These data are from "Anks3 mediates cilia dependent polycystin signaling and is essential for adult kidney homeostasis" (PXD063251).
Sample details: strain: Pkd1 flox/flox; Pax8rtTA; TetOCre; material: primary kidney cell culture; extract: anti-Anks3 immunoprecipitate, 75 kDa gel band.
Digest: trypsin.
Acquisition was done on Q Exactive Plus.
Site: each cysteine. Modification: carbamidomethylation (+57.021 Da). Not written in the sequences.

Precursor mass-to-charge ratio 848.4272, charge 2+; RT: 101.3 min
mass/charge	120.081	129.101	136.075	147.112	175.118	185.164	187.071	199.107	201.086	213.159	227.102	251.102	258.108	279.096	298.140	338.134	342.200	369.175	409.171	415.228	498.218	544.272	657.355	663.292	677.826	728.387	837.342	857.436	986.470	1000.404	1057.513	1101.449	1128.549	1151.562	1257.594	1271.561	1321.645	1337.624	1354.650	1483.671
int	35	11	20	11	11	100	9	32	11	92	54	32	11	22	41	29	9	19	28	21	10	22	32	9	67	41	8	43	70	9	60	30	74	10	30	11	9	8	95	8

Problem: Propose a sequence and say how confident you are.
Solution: VLEPEAAEEALENGPK
Posterior probability: 99%

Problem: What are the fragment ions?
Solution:
185.164: a2
1354.650: y13
213.159: b2
1128.549: y11
986.470: y9
677.826: y13^2
1057.513: y10
227.102: internal-EP
857.436: y8
298.140: internal-PEA
728.387: y7
657.355: y6
199.107: internal-EP-28
1257.594: y12
544.272: y5
415.228: y4
369.175: internal-PEAA
129.101: y1-18
201.086: internal-EA
147.112: y1
498.218: internal-PEAAE
342.200: b3
1337.624: y13-17
1483.671: y14